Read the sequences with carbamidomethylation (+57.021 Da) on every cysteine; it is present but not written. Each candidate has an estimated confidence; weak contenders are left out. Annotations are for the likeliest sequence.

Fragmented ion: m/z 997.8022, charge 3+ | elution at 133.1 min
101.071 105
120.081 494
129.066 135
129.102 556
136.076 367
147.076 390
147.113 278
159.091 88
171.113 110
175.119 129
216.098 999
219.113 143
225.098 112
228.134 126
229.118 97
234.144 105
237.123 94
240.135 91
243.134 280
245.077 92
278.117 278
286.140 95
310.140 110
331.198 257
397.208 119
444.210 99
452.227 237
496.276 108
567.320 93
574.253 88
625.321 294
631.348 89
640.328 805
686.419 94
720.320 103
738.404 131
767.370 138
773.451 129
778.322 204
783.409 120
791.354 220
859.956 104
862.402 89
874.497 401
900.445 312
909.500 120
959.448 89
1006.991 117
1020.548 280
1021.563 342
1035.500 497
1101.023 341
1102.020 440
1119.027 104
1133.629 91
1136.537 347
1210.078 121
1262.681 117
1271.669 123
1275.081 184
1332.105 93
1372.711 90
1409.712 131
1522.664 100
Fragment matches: y1 (147.113), y2 (234.144), y3 (397.208), y6 (767.370), y12 (1409.712), y14(2+) (783.409), y19(2+) (1006.991), y20(2+) (1035.500), y21(2+) (1101.023), y22(2+) (1136.537), y23(2+) (1210.078), y25(2+) (1332.105), b2 (216.098), b4 (444.210), b6 (720.320), b7 (791.354), y1-H2O (129.102), Imm-F (120.081), Imm-Y (136.076), Imm-W (159.091)
First choice: TNLDEFAMGSGSTDGVFGPVKNPWSYSK, probability 99%
Mods: none
Molecular formula: C133H195N33O44S
Mass error: +3.1 ppm
Bond coverage: 14 of 27
Protein: Glutamyl-tRNA(Gln) amidotransferase subunit A, mitochondrial (QRSL1, Q9H0R6)
Location: 119-146
Organism: Homo sapiens
Observed mass: 2990.385 Da
Stretches of unproven order: T1-N2, S10-D14, G15-V16, F17-N22, P23-S25

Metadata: The specimen is from Homo sapiens. Enzymatic digestion was performed using trypsin. Method used for fragmentation: HCD.